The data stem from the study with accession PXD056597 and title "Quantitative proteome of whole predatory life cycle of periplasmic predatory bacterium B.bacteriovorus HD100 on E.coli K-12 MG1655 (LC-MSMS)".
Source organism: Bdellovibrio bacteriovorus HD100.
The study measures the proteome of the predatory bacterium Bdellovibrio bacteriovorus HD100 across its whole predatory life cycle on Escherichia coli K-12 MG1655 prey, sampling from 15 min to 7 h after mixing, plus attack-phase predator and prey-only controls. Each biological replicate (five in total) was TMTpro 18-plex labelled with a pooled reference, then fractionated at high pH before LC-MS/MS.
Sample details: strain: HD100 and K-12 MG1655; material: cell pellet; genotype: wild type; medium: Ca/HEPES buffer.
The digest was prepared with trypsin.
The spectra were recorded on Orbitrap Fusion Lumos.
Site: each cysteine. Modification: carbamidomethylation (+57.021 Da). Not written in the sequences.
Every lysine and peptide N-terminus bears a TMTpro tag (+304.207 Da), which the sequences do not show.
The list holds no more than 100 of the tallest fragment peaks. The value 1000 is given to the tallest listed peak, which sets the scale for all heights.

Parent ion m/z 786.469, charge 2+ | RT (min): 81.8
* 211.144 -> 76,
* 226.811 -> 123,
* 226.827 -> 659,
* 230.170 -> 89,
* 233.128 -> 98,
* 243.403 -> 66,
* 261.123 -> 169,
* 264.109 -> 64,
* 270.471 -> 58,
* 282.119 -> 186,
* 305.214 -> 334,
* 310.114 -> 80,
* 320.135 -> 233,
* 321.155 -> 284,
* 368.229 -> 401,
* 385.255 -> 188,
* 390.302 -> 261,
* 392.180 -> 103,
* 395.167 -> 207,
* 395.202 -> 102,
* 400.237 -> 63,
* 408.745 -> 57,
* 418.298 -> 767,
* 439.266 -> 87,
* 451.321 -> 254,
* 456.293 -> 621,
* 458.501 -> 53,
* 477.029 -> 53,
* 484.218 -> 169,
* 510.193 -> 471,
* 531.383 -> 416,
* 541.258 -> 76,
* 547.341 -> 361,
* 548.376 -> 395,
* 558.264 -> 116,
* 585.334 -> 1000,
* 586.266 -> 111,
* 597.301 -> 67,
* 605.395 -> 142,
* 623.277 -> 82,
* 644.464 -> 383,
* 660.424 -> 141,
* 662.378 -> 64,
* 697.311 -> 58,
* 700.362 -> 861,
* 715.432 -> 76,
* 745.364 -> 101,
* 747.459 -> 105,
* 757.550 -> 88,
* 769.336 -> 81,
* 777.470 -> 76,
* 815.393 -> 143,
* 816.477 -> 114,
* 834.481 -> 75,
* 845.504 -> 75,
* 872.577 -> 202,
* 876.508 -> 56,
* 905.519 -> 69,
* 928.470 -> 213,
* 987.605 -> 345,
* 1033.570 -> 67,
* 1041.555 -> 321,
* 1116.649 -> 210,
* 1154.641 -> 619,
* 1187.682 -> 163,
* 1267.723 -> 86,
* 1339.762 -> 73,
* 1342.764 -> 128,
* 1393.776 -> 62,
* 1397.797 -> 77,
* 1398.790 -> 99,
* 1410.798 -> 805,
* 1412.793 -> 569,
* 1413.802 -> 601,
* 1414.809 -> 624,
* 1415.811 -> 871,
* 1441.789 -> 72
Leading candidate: ILIIDDEAPIR (very strong)
Formula: C65[13C]7H123N15[15N]2O21
Theoretical neutral mass: 1570.9255 Da
Bonds covered: 8 of 10
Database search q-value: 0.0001
Organism: Bdellovibrio bacteriovorus
Measured neutral mass: 1570.923 Da
Matched peaks:
internal PI 211.144
tag ion 305.214
y3-NH3 368.229
y3 385.255
a1 390.302
b1 418.298
y4-NH3 439.266
y4 456.293
b2 531.383
y5 585.334
b3 644.464
y6 700.362
b4 757.550
precursor-H2O++ 777.470
y7 815.393
b5 872.577
y8 928.470
b6 987.605
y9 1041.555
b7 1116.649
y10 1154.641
b8 1187.682